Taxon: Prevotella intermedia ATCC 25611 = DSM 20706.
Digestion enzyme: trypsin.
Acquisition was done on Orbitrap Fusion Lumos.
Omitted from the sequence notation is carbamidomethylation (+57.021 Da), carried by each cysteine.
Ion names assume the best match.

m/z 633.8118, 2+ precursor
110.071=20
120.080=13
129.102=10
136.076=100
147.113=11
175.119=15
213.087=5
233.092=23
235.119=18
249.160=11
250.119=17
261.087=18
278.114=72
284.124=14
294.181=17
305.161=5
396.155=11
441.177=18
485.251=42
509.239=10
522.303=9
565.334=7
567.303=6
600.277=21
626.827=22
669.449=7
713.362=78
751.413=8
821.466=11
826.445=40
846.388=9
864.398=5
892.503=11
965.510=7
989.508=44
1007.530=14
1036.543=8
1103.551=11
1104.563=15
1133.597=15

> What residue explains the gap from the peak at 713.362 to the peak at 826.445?
The spacing comes out at 113.083. That corresponds to leucine or isoleucine (L/I), residue mass 113.084.

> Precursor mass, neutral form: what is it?
1265.609 Da, the result of (m/z minus 1.00728) times 2.

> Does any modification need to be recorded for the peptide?
The answer is no.

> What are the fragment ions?
F immonium 120.080
Y immonium 136.076
y1 175.119
a2 250.119
b2-17 261.087
b2 278.114
y2-17 305.161
b3 441.177
y3 485.251
y4 600.277
y5 713.362
y6 826.445
y7 989.508
y8 1103.551
y8 M+1 1104.563

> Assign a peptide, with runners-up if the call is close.
YNYILDYFR, probability 99%

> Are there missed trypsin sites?
None present.

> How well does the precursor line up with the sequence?
The calculated m/z is 633.8113, so the error is +0.8 ppm.